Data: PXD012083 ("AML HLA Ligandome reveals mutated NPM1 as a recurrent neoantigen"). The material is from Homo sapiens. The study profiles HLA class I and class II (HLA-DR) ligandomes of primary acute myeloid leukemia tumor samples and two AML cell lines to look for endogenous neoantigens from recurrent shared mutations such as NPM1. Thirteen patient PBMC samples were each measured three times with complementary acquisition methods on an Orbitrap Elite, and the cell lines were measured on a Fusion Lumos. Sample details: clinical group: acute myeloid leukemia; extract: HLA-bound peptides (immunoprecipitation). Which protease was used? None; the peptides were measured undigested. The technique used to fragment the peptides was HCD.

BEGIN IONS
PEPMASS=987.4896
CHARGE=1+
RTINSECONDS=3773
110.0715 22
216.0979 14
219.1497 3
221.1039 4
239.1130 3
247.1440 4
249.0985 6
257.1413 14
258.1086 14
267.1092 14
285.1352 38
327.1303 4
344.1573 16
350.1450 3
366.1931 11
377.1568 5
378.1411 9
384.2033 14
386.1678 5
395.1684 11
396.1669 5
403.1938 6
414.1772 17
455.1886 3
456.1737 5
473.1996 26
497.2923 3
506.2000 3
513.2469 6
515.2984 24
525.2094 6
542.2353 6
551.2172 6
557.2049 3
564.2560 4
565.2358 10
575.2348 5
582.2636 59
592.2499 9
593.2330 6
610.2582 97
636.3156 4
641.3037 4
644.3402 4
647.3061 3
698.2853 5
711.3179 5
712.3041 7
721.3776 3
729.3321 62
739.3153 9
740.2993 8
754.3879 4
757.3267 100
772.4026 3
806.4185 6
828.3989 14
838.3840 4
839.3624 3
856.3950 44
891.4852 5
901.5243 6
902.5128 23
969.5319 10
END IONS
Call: SQQEHFVL
How sure: 99%
Close rivals: -
Modifications: none; Monoisotopic mass: 986.4821 Da; Mass error: +0.2 ppm; Intensity explained: 82%; Bonds covered: 6 of 7; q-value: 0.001; From protein: N-acetyltransferase ESCO2 (ESCO2, Q56NI9); Residues: 50-57; Protein's organism: Homo sapiens
Identified fragments: 110.0715 is Imm-H, 216.0979 is b2, 219.1497 is int(FV-CO), 239.1130 is int(EH-CO), 247.1440 is int(FV), 249.0985 is int(EH-H2O), 257.1413 is int(HF-CO), 258.1086 is int(QE), 267.1092 is int(EH), 285.1352 is int(HF), 344.1573 is b3, 377.1568 is int(QEH-H2O), 384.2033 is int(HFV), 386.1678 is int(QQE), 395.1684 is int(QEH), 396.1669 is int(EHF-H2O), 414.1772 is int(EHF), 455.1886 is b4-H2O, 456.1737 is b4-NH3, 473.1996 is b4, 513.2469 is int(EHFV), 515.2984 is y4, 542.2353 is int(QEHF), 582.2636 is a5, 592.2499 is b5-H2O, 593.2330 is b5-NH3, 610.2582 is b5, 644.3402 is y5, 729.3321 is a6, 739.3153 is b6-H2O, 740.2993 is b6-NH3, 754.3879 is y6-H2O, 757.3267 is b6, 772.4026 is y6, 828.3989 is a7, 838.3840 is b7-H2O, 839.3624 is b7-NH3, 856.3950 is b7